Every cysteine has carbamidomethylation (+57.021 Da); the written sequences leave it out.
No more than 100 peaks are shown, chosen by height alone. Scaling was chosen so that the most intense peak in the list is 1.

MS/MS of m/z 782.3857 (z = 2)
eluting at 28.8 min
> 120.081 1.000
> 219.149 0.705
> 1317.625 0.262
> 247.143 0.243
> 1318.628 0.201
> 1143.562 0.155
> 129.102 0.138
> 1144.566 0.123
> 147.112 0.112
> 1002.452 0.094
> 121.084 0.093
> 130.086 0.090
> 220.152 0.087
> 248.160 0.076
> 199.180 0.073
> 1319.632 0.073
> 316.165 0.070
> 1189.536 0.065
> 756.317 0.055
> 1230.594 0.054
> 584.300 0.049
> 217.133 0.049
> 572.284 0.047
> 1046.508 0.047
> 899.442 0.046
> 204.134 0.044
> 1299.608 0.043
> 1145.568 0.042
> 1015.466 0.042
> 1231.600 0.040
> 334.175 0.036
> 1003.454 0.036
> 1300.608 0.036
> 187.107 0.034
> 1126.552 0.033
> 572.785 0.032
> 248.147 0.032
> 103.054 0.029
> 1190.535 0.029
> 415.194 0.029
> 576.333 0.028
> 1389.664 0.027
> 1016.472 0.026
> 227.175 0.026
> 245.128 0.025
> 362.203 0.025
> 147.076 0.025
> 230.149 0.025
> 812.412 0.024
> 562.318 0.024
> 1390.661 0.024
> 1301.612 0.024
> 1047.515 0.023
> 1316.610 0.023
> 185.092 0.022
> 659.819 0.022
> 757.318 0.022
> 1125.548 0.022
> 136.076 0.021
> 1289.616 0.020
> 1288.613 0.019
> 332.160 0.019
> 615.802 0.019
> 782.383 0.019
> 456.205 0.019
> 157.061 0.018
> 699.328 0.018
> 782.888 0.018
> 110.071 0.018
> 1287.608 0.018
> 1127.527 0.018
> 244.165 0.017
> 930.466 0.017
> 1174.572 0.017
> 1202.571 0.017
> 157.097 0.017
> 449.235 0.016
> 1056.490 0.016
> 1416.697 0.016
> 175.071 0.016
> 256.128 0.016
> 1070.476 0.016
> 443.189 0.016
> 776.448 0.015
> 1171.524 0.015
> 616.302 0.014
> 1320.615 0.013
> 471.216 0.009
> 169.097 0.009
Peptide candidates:
- FVSSPFSLDLSNTK plus a sodium ion in place of a proton (+21.982 Da), site not determined (probable)
Species: Equus caballus
Identified fragments:
147.112	y1
248.160	y2
362.203	y3
449.235	y4
562.318	y5
699.328	y6
812.412	y7
899.442	y8
1046.508	y9
1143.562	y10
572.284	y10^2+
1230.594	y11
615.802	y11^2+
1317.625	y12
1416.697	y13
247.143	b2
334.175	b3
1002.452	b9
1202.571	b11
1316.610	b12
129.102	y1-H2O
130.086	y1-NH3
230.149	y2-H2O
1125.548	y10-H2O
316.165	b3-H2O
219.149	a2
1174.572	a11
1288.613	a12
782.383	prec^2+
147.076	int(SS-CO)
157.061	int(SS-H2O)
157.097	int(SP-CO)
169.097	int(VS-H2O)
175.071	int(SS)
185.092	int(SP)
187.107	int(VS)
217.133	int(PF-CO)
245.128	int(PF)
332.160	int(SPF)
120.081	imm. F
121.084	imm. F 13C
220.152	a2 13C
248.147	b2 13C
572.785	y10^2+ 13C
616.302	y11^2+ 13C
782.888	prec^2+ 13C
1003.454	b9 13C
1047.515	y9 13C
1144.566	y10 13C
1145.568	y10 13C2
1231.600	y11 13C
1289.616	a12 13C
1318.628	y12 13C
1319.632	y12 13C2

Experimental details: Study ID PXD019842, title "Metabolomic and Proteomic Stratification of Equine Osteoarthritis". The origin of the sample is Equus caballus. Conditions of this sample: material: synovial fluid; extract: ProteoMiner depleted. Proteolysis: trypsin. Data were collected on Q Exactive.